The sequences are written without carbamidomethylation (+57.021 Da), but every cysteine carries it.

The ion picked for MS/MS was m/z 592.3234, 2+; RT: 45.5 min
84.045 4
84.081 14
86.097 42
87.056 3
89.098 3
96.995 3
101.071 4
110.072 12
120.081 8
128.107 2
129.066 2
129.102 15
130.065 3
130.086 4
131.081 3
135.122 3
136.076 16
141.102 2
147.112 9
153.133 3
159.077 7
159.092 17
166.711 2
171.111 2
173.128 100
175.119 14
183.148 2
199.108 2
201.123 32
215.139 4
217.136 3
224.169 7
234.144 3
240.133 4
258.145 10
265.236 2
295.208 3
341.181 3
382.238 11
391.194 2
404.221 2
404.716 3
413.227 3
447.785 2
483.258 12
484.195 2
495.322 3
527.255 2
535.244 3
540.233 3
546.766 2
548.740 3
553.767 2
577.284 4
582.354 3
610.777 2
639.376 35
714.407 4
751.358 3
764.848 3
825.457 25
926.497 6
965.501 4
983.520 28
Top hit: SLGTWGSLSAAK[Label:13C(6)]
ID confidence: 0.99
Modifications: a heavy SILAC label on K12 | Calculated mass: 1182.6340 Da | Cleavages seen: 10 of 11 | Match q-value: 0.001 | Measured neutral mass: 1182.632 Da | Residues whose order the peaks leave open: S1-L2
Labelled peaks:
86.097,imm L/I
131.081,internal GT-CO
135.122,y1-H2O+
153.133,y1+
159.077,internal GT
159.092,imm W
171.111,internal LG
173.128,a2+
201.123,b2+
224.169,y2+
240.133,b3-H2O+
258.145,b3+
295.208,y3+
341.181,b4-H2O+
382.238,y4+
404.221,y8-H2O++
404.716,y8-NH3++
413.227,y8++
483.258,y10-H2O++
495.322,y5+
527.255,b5-H2O+
582.354,y6+
639.376,y7+
825.457,y8+
926.497,y9+
965.501,y10-H2O+
983.520,y10+

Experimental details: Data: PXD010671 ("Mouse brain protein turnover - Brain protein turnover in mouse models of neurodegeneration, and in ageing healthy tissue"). The sample was prepared from Mus musculus. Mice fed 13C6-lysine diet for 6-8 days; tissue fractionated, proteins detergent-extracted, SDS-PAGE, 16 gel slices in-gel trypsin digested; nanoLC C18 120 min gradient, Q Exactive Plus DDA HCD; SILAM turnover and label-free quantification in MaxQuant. Experimental condition: medium: heavy lysine (13C6-lysine) diet. Protease for the digest: trypsin. Fragmentation by HCD.